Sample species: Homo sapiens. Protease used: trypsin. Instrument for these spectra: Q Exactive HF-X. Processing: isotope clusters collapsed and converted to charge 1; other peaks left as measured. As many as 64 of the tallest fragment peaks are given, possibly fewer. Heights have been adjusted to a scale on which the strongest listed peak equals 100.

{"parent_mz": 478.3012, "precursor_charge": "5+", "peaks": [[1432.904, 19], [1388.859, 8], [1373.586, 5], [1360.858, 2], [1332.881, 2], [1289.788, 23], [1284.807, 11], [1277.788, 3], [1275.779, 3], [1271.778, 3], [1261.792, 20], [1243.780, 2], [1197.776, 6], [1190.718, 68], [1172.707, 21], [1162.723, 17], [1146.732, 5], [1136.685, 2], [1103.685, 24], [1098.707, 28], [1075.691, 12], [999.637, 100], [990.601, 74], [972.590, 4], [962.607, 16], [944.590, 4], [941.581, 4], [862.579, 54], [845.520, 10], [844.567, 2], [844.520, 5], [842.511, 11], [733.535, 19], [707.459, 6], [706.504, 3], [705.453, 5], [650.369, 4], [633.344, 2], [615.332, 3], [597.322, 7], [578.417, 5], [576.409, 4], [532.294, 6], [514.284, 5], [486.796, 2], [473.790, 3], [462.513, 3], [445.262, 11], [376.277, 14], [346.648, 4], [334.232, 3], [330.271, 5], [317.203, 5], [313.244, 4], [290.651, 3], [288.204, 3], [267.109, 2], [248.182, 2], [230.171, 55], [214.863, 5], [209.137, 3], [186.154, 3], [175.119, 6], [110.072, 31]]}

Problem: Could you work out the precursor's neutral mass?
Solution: It comes to 2386.470 Da, via (m/z − 1.00728) × 5.

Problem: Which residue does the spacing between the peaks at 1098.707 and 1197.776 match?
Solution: The match is valine (V): gap 99.069, residue mass 99.068.

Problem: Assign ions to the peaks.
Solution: 376.277 y1 | 733.535 y2 | 862.579 y3 | 999.637 y4 | 1098.707 y5 | 1197.776 y6 | 1284.807 y7 | 317.203 b1 | 445.262 b2 | 532.294 b3 | 633.344 b4 | 990.601 b5 | 1103.685 b6 | 1190.718 b7 | 1289.788 b8 | 1388.859 b9 | 844.567 y3-18 | 514.284 b3-18 | 615.332 b4-18 | 972.590 b5-18 | 486.796 b5-18(2+) | 1172.707 b7-18 | 1271.778 b8-18 | 962.607 a5 | 1075.691 a6 | 1162.723 a7 | 1261.792 a8 | 1360.858 a9 | 267.109 internal-HE | 110.072 H immonium | 230.171 cleaved tag

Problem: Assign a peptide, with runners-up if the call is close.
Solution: (tmt)-SQSTK(tmt)LSVVHEK(tmt)K(tmt)
Probability: 99%

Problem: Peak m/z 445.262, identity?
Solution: The peak at m/z 445.262 is the ion b2, which here means the first 2 residues (SQ), charge 1+.

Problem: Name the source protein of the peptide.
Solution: Calpastatin (CAST, P20810), residues 39 to 51.

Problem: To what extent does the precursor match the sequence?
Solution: The calculated m/z comes out at 478.3017, for an error of -1.0 ppm.

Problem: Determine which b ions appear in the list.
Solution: b1, b2, b3, b4, b5, b6, b7, b8 and b9.